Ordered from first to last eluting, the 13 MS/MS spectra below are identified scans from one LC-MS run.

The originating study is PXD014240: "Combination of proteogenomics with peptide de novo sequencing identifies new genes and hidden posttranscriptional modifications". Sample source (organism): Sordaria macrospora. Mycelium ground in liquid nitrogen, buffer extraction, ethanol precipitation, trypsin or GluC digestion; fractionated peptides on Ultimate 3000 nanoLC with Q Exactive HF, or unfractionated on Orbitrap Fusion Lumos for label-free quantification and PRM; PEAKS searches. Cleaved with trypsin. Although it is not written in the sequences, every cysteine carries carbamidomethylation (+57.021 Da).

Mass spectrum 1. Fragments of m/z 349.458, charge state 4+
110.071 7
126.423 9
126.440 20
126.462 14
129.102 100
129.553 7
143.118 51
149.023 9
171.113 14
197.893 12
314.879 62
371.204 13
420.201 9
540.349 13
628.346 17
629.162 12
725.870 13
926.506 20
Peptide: VAGLKGIQKEHSK (90%)
Formula: C61H107N19O18 | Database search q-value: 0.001 | Precursor neutral mass: 1393.803 Da
Peak identities:
mz,ion
110.071,imm. H
129.102,y1-H2O
143.118,a2
171.113,b2
371.204,y3
628.346,y5
926.506,y8

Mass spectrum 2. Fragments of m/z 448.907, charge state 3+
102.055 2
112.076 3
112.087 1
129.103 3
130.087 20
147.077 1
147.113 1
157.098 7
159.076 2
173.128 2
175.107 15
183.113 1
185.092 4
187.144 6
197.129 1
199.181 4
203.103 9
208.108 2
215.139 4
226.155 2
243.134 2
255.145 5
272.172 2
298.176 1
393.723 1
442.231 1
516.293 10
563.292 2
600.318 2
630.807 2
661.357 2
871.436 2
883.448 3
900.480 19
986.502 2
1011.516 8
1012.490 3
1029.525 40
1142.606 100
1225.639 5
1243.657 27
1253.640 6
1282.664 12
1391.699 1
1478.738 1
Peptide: TTLENNRPFPR (99%)
Formula: C58H93N19O18 | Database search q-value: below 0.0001 | Precursor neutral mass: 1343.699 Da
Peak identities:
mz,ion
102.055,imm. E
112.087,imm. R-NH3
175.107,a2
185.092,b2-H2O
187.144,TL-CO internal
197.129,TL-H2O internal
203.103,b2
215.139,TL internal
243.134,LE internal
255.145,y2-NH3
272.172,y2
298.176,b3-H2O
393.723,y6++
442.231,y7-NH3++
516.293,y4
563.292,y9-NH3++
883.448,y7-NH3
900.480,y7
1011.516,y8-H2O
1012.490,y8-NH3
1029.525,y8
1142.606,y9
1225.639,y10-H2O
1243.657,y10

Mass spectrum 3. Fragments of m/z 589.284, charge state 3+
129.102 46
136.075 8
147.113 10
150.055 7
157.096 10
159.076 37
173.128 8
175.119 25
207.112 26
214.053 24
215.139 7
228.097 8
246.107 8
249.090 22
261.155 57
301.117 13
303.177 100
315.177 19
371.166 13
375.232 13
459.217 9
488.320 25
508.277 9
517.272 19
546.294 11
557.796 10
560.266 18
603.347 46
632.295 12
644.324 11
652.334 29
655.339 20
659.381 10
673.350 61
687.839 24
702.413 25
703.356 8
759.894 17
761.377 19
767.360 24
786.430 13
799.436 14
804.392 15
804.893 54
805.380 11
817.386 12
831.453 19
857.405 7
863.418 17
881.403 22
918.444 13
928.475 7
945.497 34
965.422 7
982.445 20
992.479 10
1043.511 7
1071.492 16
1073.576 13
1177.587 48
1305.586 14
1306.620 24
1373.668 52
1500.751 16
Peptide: SASFSSRPTNVDVDQR (90%)
Formula: C72H116N24O28 | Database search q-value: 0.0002 | Precursor neutral mass: 1764.830 Da
Peak identities:
mz,ion
159.076,b2
175.119,y1
228.097,b3-H2O
246.107,b3
303.177,y2
517.272,y4
632.295,y5
804.392,y14++
1043.511,y9
1373.668,y12
Another precursor seems to contribute: SGKGETIITNDGSTM(ox)LK [z=3] - y1 147.113, b5 459.217, y4 508.277, b6 560.266, y6 652.334, b7 673.350, y7 767.360, b8 786.430, y8 881.403, y9 982.445

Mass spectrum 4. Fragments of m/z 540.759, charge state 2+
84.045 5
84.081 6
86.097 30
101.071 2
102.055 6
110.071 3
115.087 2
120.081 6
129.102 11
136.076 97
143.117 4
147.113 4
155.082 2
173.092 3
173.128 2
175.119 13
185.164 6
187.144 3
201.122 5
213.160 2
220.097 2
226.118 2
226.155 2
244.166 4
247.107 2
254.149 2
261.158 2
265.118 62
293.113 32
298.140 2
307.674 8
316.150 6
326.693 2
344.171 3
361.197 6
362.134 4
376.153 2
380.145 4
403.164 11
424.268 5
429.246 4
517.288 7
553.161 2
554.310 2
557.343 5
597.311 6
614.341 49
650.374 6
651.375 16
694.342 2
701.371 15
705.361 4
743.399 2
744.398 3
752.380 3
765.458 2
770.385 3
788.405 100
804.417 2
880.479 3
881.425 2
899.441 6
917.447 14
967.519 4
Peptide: YESSPGVWR (99%)
Formula: C49H69N13O15 | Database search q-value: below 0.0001 | Precursor neutral mass: 1079.503 Da
Peak identities:
mz,ion
84.045,imm. E-H2O
102.055,imm. E
136.076,imm. Y
155.082,PG internal
175.119,y1
254.149,PGV internal
265.118,a2
293.113,b2
307.674,y5++
344.171,y2-NH3
361.197,y2
362.134,b3-H2O
380.145,b3
517.288,y4
597.311,y5-NH3
614.341,y5
701.371,y6
788.405,y7
899.441,y8-H2O
917.447,y8

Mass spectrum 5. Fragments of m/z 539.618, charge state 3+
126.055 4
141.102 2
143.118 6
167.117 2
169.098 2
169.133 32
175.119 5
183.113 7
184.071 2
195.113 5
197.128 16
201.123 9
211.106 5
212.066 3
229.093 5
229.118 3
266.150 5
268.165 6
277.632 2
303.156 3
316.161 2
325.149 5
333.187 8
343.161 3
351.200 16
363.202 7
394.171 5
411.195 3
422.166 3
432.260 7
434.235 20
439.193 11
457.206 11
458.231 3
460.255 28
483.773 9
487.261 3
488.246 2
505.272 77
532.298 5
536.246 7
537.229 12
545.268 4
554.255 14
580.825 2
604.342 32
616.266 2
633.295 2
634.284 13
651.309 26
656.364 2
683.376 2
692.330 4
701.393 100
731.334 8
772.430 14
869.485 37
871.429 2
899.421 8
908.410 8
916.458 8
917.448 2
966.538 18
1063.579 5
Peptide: EVNNPPPPAPVATGTR (99%)
Formula: C70H113N21O23 | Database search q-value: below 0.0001 | Precursor neutral mass: 1615.832 Da
Peak identities:
mz,ion
141.102,PA-CO internal
167.117,PP-CO internal
169.098,PA internal
169.133,PV-CO internal
175.119,y1
195.113,PP internal
197.128,PV internal
201.123,a2
211.106,b2-H2O
229.093,NN internal
229.118,b2
266.150,PPA internal
268.165,APV internal
316.161,y3-NH3
325.149,b3-H2O
333.187,y3
343.161,b3
351.200,y7++
363.202,PPPA internal
434.235,y4
439.193,b4-H2O
457.206,b4
460.255,PPPPA internal
483.773,y10++
487.261,y5-H2O
488.246,y5-NH3
505.272,y5
532.298,y11++
536.246,b5-H2O
537.229,b5-NH3
554.255,b5
580.825,y12++
604.342,y6
633.295,b6-H2O
634.284,b6-NH3
651.309,b6
683.376,y7-H2O
701.393,y7
731.334,b7-NH3
772.430,y8
869.485,y9
899.421,b9-NH3
916.458,b9
966.538,y10
1063.579,y11

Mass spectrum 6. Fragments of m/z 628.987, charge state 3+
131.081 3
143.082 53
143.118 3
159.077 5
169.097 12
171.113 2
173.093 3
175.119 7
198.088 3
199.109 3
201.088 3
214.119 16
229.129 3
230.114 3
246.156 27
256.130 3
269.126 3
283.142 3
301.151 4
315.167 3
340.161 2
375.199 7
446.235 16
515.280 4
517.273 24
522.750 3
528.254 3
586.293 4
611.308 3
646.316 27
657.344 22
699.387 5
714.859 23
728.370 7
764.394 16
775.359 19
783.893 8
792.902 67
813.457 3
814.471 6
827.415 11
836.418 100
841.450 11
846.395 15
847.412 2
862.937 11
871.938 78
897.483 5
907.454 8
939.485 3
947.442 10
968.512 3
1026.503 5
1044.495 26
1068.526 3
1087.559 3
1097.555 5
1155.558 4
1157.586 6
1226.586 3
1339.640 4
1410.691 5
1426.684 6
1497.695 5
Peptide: AAASGVDRLPTAEEAAEAR (99%)
Formula: C77H129N25O30 | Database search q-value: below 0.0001 | Precursor neutral mass: 1883.939 Da
Peak identities:
mz,ion
131.081,AS-CO internal
143.082,b2
159.077,AS internal
171.113,PT-CO internal
173.093,TA internal
175.119,y1
199.109,PT internal
201.088,AE internal
214.119,b3
229.129,y2-NH3
230.114,AAS internal
246.156,y2
283.142,b4-H2O
301.151,b4
315.167,ASGV internal
340.161,b5-H2O
375.199,y3
446.235,y4
517.273,y5
522.750,y10++
646.316,y6
657.344,y12++
714.859,y13++
728.370,b8
764.394,y14++
775.359,y7
783.893,y15-H2O++
792.902,y15++
813.457,a9
827.415,y16-H2O++
836.418,y16++
841.450,b9
846.395,y8
847.412,b18-NH3++
862.937,y17-H2O++
871.938,y17++
907.454,y18++
947.442,y9
1044.495,y10
1157.586,y11
1410.691,y13-H2O

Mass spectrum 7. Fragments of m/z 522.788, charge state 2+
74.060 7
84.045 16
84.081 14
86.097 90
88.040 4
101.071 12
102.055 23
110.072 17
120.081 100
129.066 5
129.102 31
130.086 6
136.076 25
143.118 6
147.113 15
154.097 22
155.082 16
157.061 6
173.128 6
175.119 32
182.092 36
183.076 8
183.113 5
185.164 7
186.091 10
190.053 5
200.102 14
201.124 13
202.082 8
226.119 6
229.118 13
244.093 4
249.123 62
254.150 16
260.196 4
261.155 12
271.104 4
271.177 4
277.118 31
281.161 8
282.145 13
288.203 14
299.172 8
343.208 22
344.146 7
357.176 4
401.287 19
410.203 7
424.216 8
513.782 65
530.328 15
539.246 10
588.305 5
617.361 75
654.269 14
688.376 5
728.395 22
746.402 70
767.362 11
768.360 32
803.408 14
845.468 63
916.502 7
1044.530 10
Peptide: QAVESELLR (99%)
Formula: C44H77N13O16 | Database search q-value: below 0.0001 | Precursor neutral mass: 1043.561 Da
Peak identities:
mz,ion
84.045,imm. E-H2O
86.097,imm. L/I
101.071,a1
102.055,imm. E
175.119,y1
182.092,b2-H2O
183.076,b2-NH3
200.102,b2
201.124,VE-CO internal
229.118,VE internal
271.177,a3
281.161,b3-H2O
282.145,b3-NH3
288.203,y2
299.172,b3
401.287,y3
410.203,b4-H2O
513.782,precursor-H2O++
530.328,y4
617.361,y5
728.395,y6-H2O
746.402,y6
845.468,y7
916.502,y8

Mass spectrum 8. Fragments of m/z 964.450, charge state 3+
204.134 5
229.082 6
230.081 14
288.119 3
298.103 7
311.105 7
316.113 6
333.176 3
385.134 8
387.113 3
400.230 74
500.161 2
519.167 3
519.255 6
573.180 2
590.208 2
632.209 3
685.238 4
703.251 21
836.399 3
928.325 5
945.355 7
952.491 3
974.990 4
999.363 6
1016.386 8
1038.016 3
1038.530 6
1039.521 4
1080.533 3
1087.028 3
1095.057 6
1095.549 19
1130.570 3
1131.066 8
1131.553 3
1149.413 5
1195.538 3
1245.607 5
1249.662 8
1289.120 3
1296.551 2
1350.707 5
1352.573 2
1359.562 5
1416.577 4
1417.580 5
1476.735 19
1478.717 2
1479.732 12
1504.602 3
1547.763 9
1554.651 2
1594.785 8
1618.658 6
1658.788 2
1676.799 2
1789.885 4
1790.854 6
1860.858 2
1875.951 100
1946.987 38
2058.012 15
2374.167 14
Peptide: (ac)-ADSSDNANQAPAIDETPISPSRPDPQR (99%)
Formula: C118H187N37O48 | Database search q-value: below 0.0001 | Precursor neutral mass: 2890.328 Da
Peak identities:
mz,ion
229.082,b2
288.119,a3
298.103,b3-H2O
316.113,b3
385.134,b4-H2O
400.230,y3
500.161,b5-H2O
632.209,b6
685.238,b7-H2O
703.251,b7
928.325,b9-NH3
945.355,b9
952.491,y8
999.363,b10-NH3
1016.386,b10
1038.016,y19++
1039.521,y9
1095.057,y20++
1130.570,y21++
1249.662,y11
1350.707,y12
1479.732,y13
1594.785,y14
1875.951,y17
1946.987,y18
2058.012,y19-NH3
2374.167,y22

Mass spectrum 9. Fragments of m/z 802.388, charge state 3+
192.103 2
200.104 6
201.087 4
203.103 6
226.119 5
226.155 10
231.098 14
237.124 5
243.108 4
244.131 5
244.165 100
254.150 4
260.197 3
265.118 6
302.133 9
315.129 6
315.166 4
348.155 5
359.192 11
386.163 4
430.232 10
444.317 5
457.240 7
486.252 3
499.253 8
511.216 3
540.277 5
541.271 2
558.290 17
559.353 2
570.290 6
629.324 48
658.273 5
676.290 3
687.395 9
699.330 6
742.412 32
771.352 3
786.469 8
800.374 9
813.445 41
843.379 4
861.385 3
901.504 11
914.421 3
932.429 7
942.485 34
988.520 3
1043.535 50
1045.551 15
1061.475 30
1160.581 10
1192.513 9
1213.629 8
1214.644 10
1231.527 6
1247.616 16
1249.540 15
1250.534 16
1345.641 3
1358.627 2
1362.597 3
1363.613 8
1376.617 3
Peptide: DKAAATESSAEMGLTEALAQADPK (99%)
Formula: C99H165N27O40S | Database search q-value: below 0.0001 | Precursor neutral mass: 2404.142 Da
Peak identities:
mz,ion
200.104,AQ internal
201.087,AE internal
203.103,TE-CO internal
226.119,b2-H2O
226.155,y2-H2O
231.098,TE internal
244.131,b2
244.165,y2
302.133,ATE internal
315.129,QAD internal
315.166,b3
359.192,y3
386.163,AQAD internal
430.232,y4
457.240,b5
540.277,b6-H2O
558.290,b6
629.324,y6
742.412,y7
813.445,y8
843.379,b9-H2O
861.385,b9
914.421,b10-H2O
932.429,b10
942.485,y9
1043.535,y10
1061.475,b11
1192.513,b12
1213.629,y12
1231.527,b13-H2O
1249.540,b13
1250.534,b13 isotope

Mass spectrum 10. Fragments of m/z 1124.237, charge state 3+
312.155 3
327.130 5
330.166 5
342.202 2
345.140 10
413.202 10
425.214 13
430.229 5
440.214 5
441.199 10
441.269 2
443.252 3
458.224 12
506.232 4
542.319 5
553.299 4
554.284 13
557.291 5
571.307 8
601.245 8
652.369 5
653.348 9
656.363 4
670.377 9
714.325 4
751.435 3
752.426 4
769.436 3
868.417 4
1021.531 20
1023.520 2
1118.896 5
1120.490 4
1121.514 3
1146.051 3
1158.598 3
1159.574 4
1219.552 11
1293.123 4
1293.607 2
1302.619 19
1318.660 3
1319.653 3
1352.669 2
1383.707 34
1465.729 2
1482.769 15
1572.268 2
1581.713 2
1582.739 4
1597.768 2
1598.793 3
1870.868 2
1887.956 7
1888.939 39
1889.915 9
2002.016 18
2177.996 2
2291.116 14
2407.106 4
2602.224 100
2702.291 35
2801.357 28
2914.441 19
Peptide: QTDIIVVPVDSSDIPGHDVPGAHPSAILDYSR (90%)
Formula: C148H232N40O50 | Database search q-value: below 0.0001 | Precursor neutral mass: 3369.689 Da
Peak identities:
mz,ion
312.155,PVD internal
327.130,b3-H2O
330.166,TDI internal
342.202,DII internal
345.140,b3
413.202,SDIP internal
425.214,y3
430.229,a4
440.214,b4-H2O
441.199,b4-NH3
441.269,DIIV internal
443.252,TDII internal
458.224,b4
506.232,PGHDV internal
553.299,b5-H2O
554.284,b5-NH3
571.307,b5
601.245,PVDSSD internal
652.369,b6-H2O
653.348,b6-NH3
670.377,b6
751.435,b7-H2O
752.426,b7-NH3
769.436,b7
1021.531,y9
1146.051,y22++
1158.598,y10
1293.123,y25-NH3++
1352.669,b13-NH3
1383.707,y13
1465.729,b14-NH3
1482.769,b14
1598.793,b31++
1888.939,b18
2002.016,y19
2291.116,y22
2602.224,y25

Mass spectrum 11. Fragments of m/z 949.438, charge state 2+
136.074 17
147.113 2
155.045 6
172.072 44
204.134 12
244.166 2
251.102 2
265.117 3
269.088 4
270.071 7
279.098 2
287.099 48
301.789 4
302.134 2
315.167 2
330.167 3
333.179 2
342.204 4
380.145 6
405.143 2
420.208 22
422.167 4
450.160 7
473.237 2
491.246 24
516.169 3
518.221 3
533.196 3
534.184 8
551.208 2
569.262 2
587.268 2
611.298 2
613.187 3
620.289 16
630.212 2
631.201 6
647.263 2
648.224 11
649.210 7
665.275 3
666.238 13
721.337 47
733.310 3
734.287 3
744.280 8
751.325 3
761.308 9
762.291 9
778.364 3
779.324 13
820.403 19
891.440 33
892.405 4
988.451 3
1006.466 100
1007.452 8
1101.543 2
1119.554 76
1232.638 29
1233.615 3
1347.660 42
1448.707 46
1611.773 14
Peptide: NGDYTDLIDAVTEASEGK (99%)
Formula: C79H124N20O34 | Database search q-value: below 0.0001 | Precursor neutral mass: 1896.861 Da
Peak identities:
mz,ion
136.074,imm. Y
147.113,y1
155.045,b2-NH3
172.072,b2
204.134,y2
251.102,DY-CO internal
265.117,YT internal
269.088,b3-H2O
270.071,b3-NH3
279.098,DY internal
287.099,b3
302.134,TEA internal
315.167,y3-H2O
330.167,TDL internal
333.179,y3
342.204,DLI internal
380.145,DYT internal
420.208,y4
422.167,a4
450.160,b4
473.237,y5-H2O
491.246,y5
533.196,b5-H2O
534.184,b5-NH3
551.208,b5
620.289,y6
648.224,b6-H2O
649.210,b6-NH3
666.238,b6
721.337,y7
751.325,a7
761.308,b7-H2O
762.291,b7-NH3
779.324,b7
820.403,y8
891.440,y9
892.405,b8
988.451,y10-H2O
1006.466,y10
1101.543,y11-H2O
1119.554,y11
1232.638,y12
1347.660,y13
1448.707,y14
1611.773,y15

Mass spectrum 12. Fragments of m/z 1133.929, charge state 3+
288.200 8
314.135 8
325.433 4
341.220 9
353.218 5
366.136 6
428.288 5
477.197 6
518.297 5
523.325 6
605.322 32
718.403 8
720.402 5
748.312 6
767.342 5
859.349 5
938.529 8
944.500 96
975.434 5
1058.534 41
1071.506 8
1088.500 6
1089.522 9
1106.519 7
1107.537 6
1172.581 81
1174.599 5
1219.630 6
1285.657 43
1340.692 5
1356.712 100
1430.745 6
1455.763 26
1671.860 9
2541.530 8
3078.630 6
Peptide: LNLPTDYSTTPLLAQTSQVALNNPELSTEIR (90%)
Formula: C148H243N39O52 | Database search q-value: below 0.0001 | Precursor neutral mass: 3398.765 Da
Peak identities:
mz,ion
288.200,y2
314.135,PTD internal
341.220,b3
477.197,PTDY internal
518.297,y4
605.322,y5
718.403,y6
944.500,y8
1058.534,y9
1088.500,b10-H2O
1089.522,b10-NH3
1106.519,b10
1172.581,y10
1285.657,y11
1356.712,y12
1455.763,y13

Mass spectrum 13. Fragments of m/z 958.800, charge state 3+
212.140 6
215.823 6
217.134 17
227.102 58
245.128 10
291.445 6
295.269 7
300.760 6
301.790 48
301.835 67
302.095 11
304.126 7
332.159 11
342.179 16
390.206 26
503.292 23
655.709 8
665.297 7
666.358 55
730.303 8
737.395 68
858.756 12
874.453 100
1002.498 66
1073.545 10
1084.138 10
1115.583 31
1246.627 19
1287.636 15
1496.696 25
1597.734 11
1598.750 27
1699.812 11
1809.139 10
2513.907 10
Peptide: GDEPPFSSFLSLTSYMLQHAYLSQR (90%)
Formula: C130H192N32O40S | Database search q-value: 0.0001 | Precursor neutral mass: 2873.378 Da
Peak identities:
mz,ion
217.134,PF-CO internal
227.102,EP internal
245.128,PF internal
302.095,b3
332.159,PFS internal
342.179,PPF internal
390.206,y3
503.292,y4
666.358,y5
730.303,b7
737.395,y6
874.453,y7
1002.498,y8
1115.583,y9
1246.627,y10
1496.696,y12